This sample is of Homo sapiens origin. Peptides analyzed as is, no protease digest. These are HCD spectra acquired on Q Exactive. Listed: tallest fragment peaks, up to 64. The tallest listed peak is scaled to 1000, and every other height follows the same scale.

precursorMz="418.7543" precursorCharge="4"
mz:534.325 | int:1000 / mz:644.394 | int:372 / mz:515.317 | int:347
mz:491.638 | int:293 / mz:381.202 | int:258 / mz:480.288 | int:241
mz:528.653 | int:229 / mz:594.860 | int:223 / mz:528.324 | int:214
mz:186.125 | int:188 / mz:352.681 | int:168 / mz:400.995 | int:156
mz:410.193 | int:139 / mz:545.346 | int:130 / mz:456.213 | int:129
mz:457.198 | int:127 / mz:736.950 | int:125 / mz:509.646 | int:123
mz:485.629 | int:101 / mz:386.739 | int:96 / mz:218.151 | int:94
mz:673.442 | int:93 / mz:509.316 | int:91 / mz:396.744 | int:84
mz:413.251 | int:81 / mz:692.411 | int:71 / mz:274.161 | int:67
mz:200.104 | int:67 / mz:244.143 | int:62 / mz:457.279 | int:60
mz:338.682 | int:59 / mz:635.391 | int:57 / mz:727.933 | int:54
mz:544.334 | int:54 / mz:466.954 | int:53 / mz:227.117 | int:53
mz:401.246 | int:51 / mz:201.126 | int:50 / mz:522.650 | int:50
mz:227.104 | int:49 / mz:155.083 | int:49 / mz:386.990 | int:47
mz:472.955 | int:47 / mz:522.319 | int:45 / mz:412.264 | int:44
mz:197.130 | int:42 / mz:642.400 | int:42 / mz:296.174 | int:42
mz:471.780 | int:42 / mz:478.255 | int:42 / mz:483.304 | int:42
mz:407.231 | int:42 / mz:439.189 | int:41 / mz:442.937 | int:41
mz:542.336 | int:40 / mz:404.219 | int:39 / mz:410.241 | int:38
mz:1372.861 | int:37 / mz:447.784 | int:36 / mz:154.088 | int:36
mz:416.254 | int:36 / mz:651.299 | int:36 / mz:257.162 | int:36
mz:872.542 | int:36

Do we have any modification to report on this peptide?
None to report.

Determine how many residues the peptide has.
It has 17 residues.

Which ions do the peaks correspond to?
| m/z | ion |
|---|---|
| 186.13 | int GK |
| 200.10 | b3 |
| 201.13 | y2-NH3 |
| 218.15 | y2 |
| 257.16 | int QK |
| 386.74 | y15⁴⁺ |
| 386.99 | y15⁴⁺ isotope |
| 401.00 | y16⁴⁺ |
| 401.25 | y7²⁺ |
| 416.25 | int VTKS |
| 457.28 | y4-NH3 |
| 471.78 | y9-NH3²⁺ |
| 480.29 | y9²⁺ |
| 485.63 | b15³⁺ |
| 491.64 | y14³⁺ |
| 515.32 | y15³⁺ |
| 528.32 | y5-NH3 |
| 534.33 | y16³⁺ |
| 544.33 | y10²⁺ |
| 545.35 | y5 |
| 594.86 | y11²⁺ |
| 635.39 | y12-H2O²⁺ |
| 644.39 | y12²⁺ |
| 673.44 | y6 |
| 727.93 | b15²⁺ |
| 736.95 | y14²⁺ |
| 872.54 | y8 |

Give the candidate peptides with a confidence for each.
AGAGKVTKSAQKAQKAK (99%)